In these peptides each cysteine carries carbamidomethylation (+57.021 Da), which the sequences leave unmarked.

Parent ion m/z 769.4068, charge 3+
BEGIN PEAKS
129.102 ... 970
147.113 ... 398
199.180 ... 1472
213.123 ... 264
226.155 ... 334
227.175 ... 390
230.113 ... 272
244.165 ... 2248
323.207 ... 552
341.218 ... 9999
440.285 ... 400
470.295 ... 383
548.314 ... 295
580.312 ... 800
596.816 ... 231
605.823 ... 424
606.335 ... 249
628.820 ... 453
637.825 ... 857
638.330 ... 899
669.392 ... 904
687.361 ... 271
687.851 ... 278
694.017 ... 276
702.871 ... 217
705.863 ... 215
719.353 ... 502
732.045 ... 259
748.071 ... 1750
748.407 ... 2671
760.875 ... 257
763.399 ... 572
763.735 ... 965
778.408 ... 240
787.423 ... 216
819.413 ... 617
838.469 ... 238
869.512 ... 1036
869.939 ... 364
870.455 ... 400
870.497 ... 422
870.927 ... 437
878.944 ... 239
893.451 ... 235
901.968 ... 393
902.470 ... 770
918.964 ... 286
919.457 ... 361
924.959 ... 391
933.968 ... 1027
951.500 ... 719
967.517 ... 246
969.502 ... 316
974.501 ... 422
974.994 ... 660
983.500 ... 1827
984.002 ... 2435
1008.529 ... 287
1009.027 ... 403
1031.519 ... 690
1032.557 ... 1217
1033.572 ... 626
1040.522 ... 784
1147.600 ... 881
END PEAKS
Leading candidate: IIKDRM(+15.99)EEKDYTVTQVPPK (confident, 99%)
Modified residues: oxidation on M6
Chemical formula: C101H168N26O33S
Monoisotopic mass: 2305.1988 Da
Observed mass: 2305.199 Da
Fragment ions:
129.102  y1-H2O
147.113  y1
199.180  a2
226.155  y2-H2O
227.175  b2
230.113  TQ internal
244.165  y2
323.207  y3-H2O
341.218  y3
440.285  y4
470.295  b4
580.312  b9++
628.820  b10-H2O++
637.825  b10++
638.330  b10++ isotope
669.392  y6
694.017  y17+++
702.871  y12++
719.353  b11++
748.071  prec-CH4SO+++
748.407  prec-CH4SO+++ isotope
760.875  b12-H2O++
763.399  prec-H2O+++
763.735  prec-NH3+++
819.413  b13++
869.512  y8
869.939  b14++
902.470  b7
918.964  y15++
924.959  b15-H2O++
933.968  b15++
967.517  b8-CH4SO
974.501  b16-H2O++
974.994  b16-NH3++
983.500  b16++
984.002  b16++ isotope
1008.529  y17-CH4SO++
1009.027  y17-CH4SO++ isotope
1031.519  b8
1040.522  y17++
1147.600  y10

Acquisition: Organism(s): Homo sapiens. Proteins were subjected to digestion with trypsin. Peptide fragmentation: HCD.